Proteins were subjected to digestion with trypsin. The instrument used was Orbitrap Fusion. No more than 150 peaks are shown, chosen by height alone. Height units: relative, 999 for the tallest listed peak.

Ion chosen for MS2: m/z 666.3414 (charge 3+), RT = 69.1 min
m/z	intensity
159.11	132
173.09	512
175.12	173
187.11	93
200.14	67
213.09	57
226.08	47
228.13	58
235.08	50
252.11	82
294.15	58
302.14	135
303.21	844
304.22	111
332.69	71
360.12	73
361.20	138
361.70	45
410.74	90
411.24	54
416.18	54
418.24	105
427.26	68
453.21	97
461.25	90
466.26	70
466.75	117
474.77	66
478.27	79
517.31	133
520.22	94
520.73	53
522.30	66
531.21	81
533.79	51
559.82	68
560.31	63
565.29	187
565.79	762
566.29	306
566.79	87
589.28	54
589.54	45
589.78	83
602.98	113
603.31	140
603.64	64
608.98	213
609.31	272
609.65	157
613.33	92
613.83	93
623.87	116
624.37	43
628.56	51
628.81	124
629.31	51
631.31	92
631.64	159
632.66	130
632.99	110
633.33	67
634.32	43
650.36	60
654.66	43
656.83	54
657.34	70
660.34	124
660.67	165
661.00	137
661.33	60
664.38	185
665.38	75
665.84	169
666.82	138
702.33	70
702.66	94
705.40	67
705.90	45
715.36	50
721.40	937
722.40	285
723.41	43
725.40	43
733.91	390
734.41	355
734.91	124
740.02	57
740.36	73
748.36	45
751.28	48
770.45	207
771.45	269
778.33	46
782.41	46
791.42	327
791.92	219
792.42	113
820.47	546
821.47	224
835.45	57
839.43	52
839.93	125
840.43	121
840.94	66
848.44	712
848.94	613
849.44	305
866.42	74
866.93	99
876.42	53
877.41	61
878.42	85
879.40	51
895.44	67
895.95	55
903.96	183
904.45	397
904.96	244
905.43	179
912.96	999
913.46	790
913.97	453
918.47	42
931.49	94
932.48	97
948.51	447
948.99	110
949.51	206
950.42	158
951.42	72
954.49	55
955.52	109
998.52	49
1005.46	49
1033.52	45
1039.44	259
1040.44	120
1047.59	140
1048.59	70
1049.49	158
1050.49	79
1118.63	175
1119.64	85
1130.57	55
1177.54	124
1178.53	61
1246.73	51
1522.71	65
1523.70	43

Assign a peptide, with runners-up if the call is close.
TAENDGYKAVQVGFVDKR
Match confidence: very strong, 99%

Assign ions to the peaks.
y1: 175.12
y2: 303.21
y3: 418.24
y4: 517.31
y5: 664.38
y5^2: 332.69
y6: 721.40
y6^2: 361.20
y7: 820.47
y7^2: 410.74
y8: 948.51
y8^2: 474.77
y9: 1047.59
y10: 1118.63
y10^2: 559.82
y11: 1246.73
y11^2: 623.87
y12^2: 705.40
y13^2: 733.91
y14^2: 791.42
y15^2: 848.44
y16^2: 912.96
y16^3: 608.98
y17^3: 632.66
b2: 173.09
b3: 302.14
b4: 416.18
b5: 531.21
b9: 950.42
b10: 1049.49
b11: 1177.54
b11^2: 589.28
y8-NH3: 931.49
y8-NH3^2: 466.26
y13-NH3^2: 725.40
y14-H2O^2: 782.41
y15-NH3^2: 839.93
y16-H2O^2: 903.96
y16-NH3^2: 904.45
parent-H2O^3: 660.34
parent-NH3^3: 660.67
internal KA: 200.14
internal VQ: 228.13
internal KAVQ: 427.26
y2+i: 304.22
y6^2+i: 361.70
y7^2+i: 411.24
y10^2+i: 560.31
y16^3+i: 609.31
y16^3+2i: 609.65
y11^2+i: 624.37
y17^3+i: 632.99
y17^3+2i: 633.33
parent-NH3^3+i: 661.00
parent-NH3^3+2i: 661.33
y5+i: 665.38
y12^2+i: 705.90
y6+i: 722.40
y6+2i: 723.41
y13^2+i: 734.41
y13^2+2i: 734.91
y14^2+i: 791.92
y14^2+2i: 792.42
y7+i: 821.47
y15-NH3^2+i: 840.43
y15-NH3^2+2i: 840.94
y15^2+i: 848.94
y15^2+2i: 849.44
y16-NH3^2+i: 904.96
y16^2+i: 913.46
y16^2+2i: 913.97
y8+i: 949.51
b9+i: 951.42
y9+i: 1048.59
b10+i: 1050.49